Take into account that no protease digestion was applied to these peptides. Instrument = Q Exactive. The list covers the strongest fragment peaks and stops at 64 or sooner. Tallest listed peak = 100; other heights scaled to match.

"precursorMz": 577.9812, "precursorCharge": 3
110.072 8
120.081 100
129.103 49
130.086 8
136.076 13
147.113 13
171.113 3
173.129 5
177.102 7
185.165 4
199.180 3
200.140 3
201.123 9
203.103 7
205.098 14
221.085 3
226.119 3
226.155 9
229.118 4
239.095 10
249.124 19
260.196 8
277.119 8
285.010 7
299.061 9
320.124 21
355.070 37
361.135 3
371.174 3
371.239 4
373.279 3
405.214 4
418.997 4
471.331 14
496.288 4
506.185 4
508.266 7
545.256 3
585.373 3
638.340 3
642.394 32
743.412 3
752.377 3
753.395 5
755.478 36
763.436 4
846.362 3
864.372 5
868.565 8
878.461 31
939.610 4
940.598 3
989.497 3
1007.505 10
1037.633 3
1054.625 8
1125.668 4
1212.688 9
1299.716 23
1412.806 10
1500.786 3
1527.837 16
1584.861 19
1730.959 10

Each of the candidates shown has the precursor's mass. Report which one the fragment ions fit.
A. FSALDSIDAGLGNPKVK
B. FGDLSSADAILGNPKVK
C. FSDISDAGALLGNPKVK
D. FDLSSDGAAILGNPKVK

It's B: FGDLSSADAILGNPKVK. Number of matched b and y ions: 6 for A, 17 for B, 9 for C and 9 for D.

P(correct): 99%
Fragment annotation:
  147.113 y1
  471.331 y4
  585.373 y5
  642.394 y6
  755.478 y7
  868.565 y8
  939.610 y9
  1054.625 y10
  1125.668 y11
  1212.688 y12
  1299.716 y13
  1412.806 y14
  1527.837 y15
  1584.861 y16
  205.098 b2
  320.124 b3
  864.372 b9
  129.103 y1-18
  130.086 y1-17
  846.362 b9-18
  177.102 a2
  171.113 internal-LG
  173.129 internal-LS-28
  201.123 internal-LS
  226.155 internal-PK
  229.118 internal-DL
  361.135 internal-SSAD
  120.081 imm(F)